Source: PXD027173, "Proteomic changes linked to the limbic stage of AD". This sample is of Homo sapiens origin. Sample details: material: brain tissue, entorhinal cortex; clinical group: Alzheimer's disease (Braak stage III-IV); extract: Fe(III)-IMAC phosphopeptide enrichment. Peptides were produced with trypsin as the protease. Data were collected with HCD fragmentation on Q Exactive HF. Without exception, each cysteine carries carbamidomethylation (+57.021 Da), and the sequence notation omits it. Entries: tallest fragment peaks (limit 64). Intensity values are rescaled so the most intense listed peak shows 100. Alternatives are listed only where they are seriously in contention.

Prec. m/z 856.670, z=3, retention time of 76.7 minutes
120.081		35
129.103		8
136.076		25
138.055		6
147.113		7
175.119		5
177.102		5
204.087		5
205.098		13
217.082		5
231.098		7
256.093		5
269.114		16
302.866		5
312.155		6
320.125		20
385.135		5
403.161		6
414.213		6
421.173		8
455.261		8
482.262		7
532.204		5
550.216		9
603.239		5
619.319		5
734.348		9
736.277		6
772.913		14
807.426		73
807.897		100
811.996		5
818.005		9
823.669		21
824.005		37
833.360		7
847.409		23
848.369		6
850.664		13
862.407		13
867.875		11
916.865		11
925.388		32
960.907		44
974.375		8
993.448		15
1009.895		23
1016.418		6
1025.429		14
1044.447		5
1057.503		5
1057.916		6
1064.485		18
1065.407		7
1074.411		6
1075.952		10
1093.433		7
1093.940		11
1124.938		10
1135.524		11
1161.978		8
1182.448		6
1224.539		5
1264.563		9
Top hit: FGDTEADSS(ph)NAEEAAMQDHSTFK (50%) / FGDTEADS(ph)SNAEEAAMQDHSTFK (45%)
Localization is not certain.
From protein: DmX-like protein 2 (DMXL2, Q8TDJ6); Residues: 1280-1302; Taxon: Homo sapiens
Explained peaks for the first candidate:
120.081		35 [F immonium]
129.103		8 [y1-H2O]
136.076		25 [?]
138.055		6 [?]
147.113		7 [y1]
175.119		5 [?]
177.102		5 [a2]
204.087		5 [?]
205.098		13 [b2]
217.082		5 [int(DT)]
231.098		7 [int(TE)]
256.093		5 [?]
269.114		16 [?]
302.866		5 [?]
312.155		6 [?]
320.125		20 [b3]
385.135		5 [?]
403.161		6 [b4-H2O]
414.213		6 [?]
421.173		8 [b4]
455.261		8 [?]
482.262		7 [y4]
532.204		5 [b5-H2O]
550.216		9 [b5]
603.239		5 [b6-H2O]
619.319		5 [y5]
734.348		9 [y6]
736.277		6 [b7]
772.913		14 [?]
807.426		73 [?]
807.897		100 [?]
811.996		5 [?]
818.005		9 [?]
823.669		21 [?]
824.005		37 [parent-H3PO4+++]
833.360		7 [?]
847.409		23 [?]
848.369		6 [?]
850.664		13 [parent-H2O+++]
862.407		13 [y7]
867.875		11 [y16-H3PO4++]
916.865		11 [y16++]
925.388		32 [y17-H3PO4++]
960.907		44 [y18-H3PO4++]
974.375		8 [y17++]
993.448		15 [y8]
1009.895		23 [y18++]
1016.418		6 [?]
1025.429		14 [y19-H3PO4++]
1044.447		5 [?]
1057.503		5 [?]
1057.916		6 [?]
1064.485		18 [y9]
1065.407		7 [y19-H2O++]
1074.411		6 [y19++]
1075.952		10 [y20-H3PO4++]
1093.433		7 [?]
1093.940		11 [?]
1124.938		10 [y20++]
1135.524		11 [y10]
1161.978		8 [y22-H3PO4++]
1182.448		6 [y21++]
1224.539		5 [?]
1264.563		9 [y11]